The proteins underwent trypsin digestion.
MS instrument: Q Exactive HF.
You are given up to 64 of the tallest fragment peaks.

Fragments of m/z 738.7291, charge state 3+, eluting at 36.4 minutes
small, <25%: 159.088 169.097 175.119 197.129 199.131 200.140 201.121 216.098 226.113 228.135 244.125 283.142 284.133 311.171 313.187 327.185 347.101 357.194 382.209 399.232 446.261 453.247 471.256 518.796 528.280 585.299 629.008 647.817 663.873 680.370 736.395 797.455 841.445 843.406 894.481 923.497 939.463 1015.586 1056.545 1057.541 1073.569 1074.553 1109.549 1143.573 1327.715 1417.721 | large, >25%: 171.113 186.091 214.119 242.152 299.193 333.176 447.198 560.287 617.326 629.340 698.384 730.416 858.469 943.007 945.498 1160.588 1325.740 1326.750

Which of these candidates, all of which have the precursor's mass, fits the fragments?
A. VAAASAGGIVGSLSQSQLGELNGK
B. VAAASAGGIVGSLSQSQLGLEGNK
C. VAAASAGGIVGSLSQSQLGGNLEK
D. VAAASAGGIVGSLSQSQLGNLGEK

Answer: D
Matched ions (b and y): 15 for A, 15 for B, 15 for C and 17 for D.

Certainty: 99%
Interpreted peaks:
mz,ion
171.113,b2
200.140,internal NL-CO
214.119,internal AAA
216.098,internal SQ
228.135,internal NL
242.152,b3
313.187,b4
333.176,y3
357.194,y7-NH3^2+
382.209,b5-H2O
446.261,y4
453.247,b6-H2O
471.256,b6
528.280,b7
585.299,b8
617.326,y6
680.370,b9-H2O
698.384,b9
730.416,y7
797.455,b10
841.445,y8-NH3
858.469,y8
923.497,b12-H2O
945.498,y9
1056.545,y10-NH3
1057.541,y10-NH3 M+1
1073.569,y10
1143.573,y11-NH3
1160.588,y11
1417.721,y14